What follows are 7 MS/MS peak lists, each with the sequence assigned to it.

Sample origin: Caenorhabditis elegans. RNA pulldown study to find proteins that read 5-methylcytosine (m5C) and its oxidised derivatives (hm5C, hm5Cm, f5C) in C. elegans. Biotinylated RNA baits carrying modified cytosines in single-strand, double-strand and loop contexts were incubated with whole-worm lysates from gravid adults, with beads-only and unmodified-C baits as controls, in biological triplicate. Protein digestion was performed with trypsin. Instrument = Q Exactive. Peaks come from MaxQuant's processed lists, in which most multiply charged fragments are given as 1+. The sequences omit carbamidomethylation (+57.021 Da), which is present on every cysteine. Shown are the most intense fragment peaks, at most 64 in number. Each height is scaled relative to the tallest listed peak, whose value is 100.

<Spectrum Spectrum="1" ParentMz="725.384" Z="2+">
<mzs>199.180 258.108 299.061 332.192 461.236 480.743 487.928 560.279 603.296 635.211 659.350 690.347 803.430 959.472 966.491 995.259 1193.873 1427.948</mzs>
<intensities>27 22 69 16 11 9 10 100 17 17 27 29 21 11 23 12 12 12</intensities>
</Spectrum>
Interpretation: ILQEYITQEGQK
Probability correct: 90%
Labelled peaks: 199.180 -> a2 | 332.192 -> y3 | 461.236 -> y4 | 603.296 -> y10-H2O++ | 690.347 -> y6 | 803.430 -> y7 | 966.491 -> y8

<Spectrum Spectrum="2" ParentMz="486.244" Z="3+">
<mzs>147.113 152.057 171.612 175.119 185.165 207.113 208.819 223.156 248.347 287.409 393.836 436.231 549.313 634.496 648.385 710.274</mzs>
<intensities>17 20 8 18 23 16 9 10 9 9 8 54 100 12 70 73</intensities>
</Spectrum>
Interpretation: HLDDNDVVLFNR
Probability correct: 90%
Labelled peaks: 175.119 -> y1 | 223.156 -> a2 | 436.231 -> y3 | 549.313 -> y4 | 648.385 -> y5 | 710.274 -> b6

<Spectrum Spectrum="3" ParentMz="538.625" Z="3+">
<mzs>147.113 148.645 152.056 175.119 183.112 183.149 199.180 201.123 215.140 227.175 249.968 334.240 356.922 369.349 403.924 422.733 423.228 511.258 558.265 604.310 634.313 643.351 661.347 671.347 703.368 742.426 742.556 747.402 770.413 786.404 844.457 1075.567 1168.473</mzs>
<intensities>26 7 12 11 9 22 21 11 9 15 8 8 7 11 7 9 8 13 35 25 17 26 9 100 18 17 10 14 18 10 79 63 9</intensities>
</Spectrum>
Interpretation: ARASDGIVPLQSGTNK
Probability correct: 90%
Labelled peaks: 147.113 -> y1 | 422.733 -> y8++ | 558.265 -> b6 | 634.313 -> y6 | 643.351 -> a7 | 671.347 -> b7 | 742.426 -> a8 | 747.402 -> y7 | 770.413 -> b8 | 844.457 -> y8

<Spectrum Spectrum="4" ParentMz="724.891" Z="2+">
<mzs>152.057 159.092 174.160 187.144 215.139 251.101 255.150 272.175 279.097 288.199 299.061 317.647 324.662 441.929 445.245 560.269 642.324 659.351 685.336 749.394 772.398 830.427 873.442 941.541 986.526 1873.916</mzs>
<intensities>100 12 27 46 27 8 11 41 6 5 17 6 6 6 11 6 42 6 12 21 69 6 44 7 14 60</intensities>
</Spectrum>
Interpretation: TIFTITPGSEQVR
Probability correct: 90%
Labelled peaks: 187.144 -> a2 | 215.139 -> b2 | 445.245 -> b4-H2O | 772.398 -> y7 | 873.442 -> y8 | 986.526 -> y9

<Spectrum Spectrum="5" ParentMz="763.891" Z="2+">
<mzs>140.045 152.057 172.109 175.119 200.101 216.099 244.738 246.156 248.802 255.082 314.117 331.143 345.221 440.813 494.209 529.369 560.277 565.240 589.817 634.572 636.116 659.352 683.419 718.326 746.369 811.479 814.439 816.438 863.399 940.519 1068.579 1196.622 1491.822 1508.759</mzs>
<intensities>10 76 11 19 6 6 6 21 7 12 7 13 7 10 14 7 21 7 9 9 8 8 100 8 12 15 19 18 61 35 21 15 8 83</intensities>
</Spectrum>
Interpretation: QAMQQEQPLQVAR
Probability correct: 99%
Labelled peaks: 172.109 -> a2 | 175.119 -> y1 | 200.101 -> b2 | 246.156 -> y2 | 314.117 -> b3-NH3 | 331.143 -> b3 | 345.221 -> y3 | 589.817 -> y10-H2O++ | 683.419 -> y6 | 811.479 -> y7 | 940.519 -> y8 | 1068.579 -> y9

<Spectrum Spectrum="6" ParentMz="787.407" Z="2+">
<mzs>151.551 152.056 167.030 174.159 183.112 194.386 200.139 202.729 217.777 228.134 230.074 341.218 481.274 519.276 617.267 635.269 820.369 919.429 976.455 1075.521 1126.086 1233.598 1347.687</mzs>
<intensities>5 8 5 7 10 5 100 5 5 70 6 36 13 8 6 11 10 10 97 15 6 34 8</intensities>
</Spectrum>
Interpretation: NILSAVGVDADAETAK
Probability correct: 90%
Labelled peaks: 200.139 -> a2 | 228.134 -> b2 | 341.218 -> b3 | 481.274 -> b5-H2O | 519.276 -> y5 | 820.369 -> y8 | 919.429 -> y9 | 976.455 -> y10 | 1075.521 -> y11 | 1233.598 -> y13

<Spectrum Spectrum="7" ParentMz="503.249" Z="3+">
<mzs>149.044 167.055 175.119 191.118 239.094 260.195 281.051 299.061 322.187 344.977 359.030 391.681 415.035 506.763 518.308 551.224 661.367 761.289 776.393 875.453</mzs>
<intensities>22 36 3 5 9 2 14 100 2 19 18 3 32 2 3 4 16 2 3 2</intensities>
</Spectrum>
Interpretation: FANYHVDPIEFR
Probability correct: 90%
Labelled peaks: 175.119 -> y1 | 191.118 -> a2 | 322.187 -> y2 | 506.763 -> y8++ | 661.367 -> y5 | 776.393 -> y6 | 875.453 -> y7